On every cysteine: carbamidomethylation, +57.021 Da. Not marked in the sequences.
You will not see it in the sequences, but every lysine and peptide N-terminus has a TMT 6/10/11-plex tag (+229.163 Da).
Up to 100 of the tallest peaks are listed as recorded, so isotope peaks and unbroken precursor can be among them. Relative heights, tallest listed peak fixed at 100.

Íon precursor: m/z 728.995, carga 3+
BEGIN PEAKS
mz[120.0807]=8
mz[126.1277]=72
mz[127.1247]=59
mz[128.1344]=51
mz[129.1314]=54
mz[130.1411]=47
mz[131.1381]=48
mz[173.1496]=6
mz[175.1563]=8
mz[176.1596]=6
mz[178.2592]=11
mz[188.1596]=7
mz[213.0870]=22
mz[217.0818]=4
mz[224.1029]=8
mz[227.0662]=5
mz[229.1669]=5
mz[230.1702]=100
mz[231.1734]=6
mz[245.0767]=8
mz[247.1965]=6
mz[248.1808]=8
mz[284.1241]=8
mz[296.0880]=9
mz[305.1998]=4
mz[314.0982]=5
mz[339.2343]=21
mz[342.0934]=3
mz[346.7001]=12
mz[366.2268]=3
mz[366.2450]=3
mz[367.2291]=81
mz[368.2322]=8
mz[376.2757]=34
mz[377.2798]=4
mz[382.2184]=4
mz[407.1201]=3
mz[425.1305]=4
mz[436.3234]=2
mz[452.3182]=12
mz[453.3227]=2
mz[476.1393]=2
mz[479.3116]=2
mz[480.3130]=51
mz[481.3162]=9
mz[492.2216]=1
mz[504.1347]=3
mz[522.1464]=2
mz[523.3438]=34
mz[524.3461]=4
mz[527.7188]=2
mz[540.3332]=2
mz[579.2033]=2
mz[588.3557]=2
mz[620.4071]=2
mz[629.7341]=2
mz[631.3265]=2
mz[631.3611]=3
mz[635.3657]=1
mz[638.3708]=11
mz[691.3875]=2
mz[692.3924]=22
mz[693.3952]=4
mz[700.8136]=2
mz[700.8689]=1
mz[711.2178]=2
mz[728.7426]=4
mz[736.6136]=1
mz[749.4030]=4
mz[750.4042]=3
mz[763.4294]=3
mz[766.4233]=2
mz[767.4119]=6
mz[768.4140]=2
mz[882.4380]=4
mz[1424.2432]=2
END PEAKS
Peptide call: HLPDAES[Phospho]DEDEDFK (confidence 0.99)
PTMs: phosphorylation on S7
Formula: C85[13C]8H140N19[15N]2O37P
Cleavages seen: 9 of 13
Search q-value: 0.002
Protein: Septin-2 (SEPTIN2, Q15019)
Location: 212-225
Organism: Homo sapiens
Observed mass: 2183.963 Da
Specificity: one end was not made by the enzyme
Order not fixed by the main ion series: P3-D4, E6-E9
Fragment matches: 120.0807 [immonium F]; 126.1277 [reporter ion]; 127.1247 [reporter ion]; 128.1344 [reporter ion]; 129.1314 [reporter ion]; 130.1411 [reporter ion]; 131.1381 [reporter ion]; 213.0870 [int(PD)]; 217.0818 [int(DE-CO)]; 227.0662 [int(DE-H2O)]; 230.1702 [cleaved tag]; 231.1734 [cleaved tag isotope]; 245.0767 [int(DE)]; 284.1241 [int(PDA)]; 339.2343 [a1]; 346.7001 [b4++]; 367.2291 [b1]; 368.2322 [b1 isotope]; 376.2757 [y1]; 377.2798 [y1 isotope]; 382.2184 [b5++]; 452.3182 [a2]; 453.3227 [a2 isotope]; 480.3130 [b2]; 481.3162 [b2 isotope]; 523.3438 [y2]; 524.3461 [y2 isotope]; 638.3708 [y3]; 692.3924 [b4]; 693.3952 [b4 isotope]; 749.4030 [y4-H2O]; 750.4042 [y4-H2O isotope]; 763.4294 [b5]; 767.4119 [y4]; 768.4140 [y4 isotope]; 882.4380 [y5]

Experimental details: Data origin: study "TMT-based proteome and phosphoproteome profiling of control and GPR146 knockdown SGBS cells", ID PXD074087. This sample is of Homo sapiens origin. For digestion, trypsin was used. Instrument: Orbitrap Fusion Lumos; fragmentation: HCD.